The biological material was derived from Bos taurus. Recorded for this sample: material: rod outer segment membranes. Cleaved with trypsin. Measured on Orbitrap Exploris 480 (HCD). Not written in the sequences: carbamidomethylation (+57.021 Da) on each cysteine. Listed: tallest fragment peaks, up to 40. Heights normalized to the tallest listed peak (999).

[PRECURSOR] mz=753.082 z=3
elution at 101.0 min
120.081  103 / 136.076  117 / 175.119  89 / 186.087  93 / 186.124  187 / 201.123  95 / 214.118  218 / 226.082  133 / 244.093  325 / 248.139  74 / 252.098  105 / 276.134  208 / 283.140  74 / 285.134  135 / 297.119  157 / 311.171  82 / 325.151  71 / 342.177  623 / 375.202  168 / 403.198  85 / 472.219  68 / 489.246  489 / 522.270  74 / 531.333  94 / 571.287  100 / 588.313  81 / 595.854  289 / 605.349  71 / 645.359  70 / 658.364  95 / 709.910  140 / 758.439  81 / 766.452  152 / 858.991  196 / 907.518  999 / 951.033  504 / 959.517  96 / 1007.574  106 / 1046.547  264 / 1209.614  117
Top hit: ENISPGQIIDEPIRPVNIPR
P(correct): 0.90
Molecular formula: C99H165N29O31; Bond coverage: 9 of 19; Species: Bos taurus
Matched peaks: 175.119: y1, 186.087: int GQ, 186.124: int VN-CO, 201.123: int IS, 214.118: int VN, 226.082: b2-H2O, 244.093: b2, 283.140: int PGQ, 311.171: int PVN, 531.333: y9(2+), 595.854: y10(2+), 709.910: y12(2+), 766.452: y13(2+), 858.991: y15(2+), 907.518: y16(2+), 951.033: y17(2+), 1007.574: y18(2+)